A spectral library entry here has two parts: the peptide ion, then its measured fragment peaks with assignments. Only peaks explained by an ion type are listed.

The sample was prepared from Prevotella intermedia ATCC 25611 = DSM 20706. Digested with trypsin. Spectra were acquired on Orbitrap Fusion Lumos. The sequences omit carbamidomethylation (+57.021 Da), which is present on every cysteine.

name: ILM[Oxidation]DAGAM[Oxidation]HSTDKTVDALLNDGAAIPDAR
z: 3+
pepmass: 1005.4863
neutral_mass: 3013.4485
peaks:
  110.0708: 7  # imm H
  175.1185: 17  # y1
  199.1802: 27  # a2
  201.1230: 7  # int(TV)
  227.1747: 15  # b2
  246.1558: 100  # y2
  261.1250: 7  # int(LM[Oxidation])
  263.0695: 7  # int(M[Oxidation]D)
  300.1553: 11  # int(DAL)
  425.2368: 8  # b4-64
  441.1754: 8  # int(HSTD)
  441.2098: 10  # y4-17
  458.2354: 54  # y4
  560.2764: 8  # b5
  571.3200: 12  # y5
  642.3556: 23  # y6
  713.3875: 10  # y7
  770.4150: 67  # y8
  885.4413: 38  # y9
  999.4843: 84  # y10
  1112.5680: 50  # y11
  1225.6528: 22  # y12
  1296.6945: 11  # y13
  1411.7167: 14  # y14
Probability correct: 99%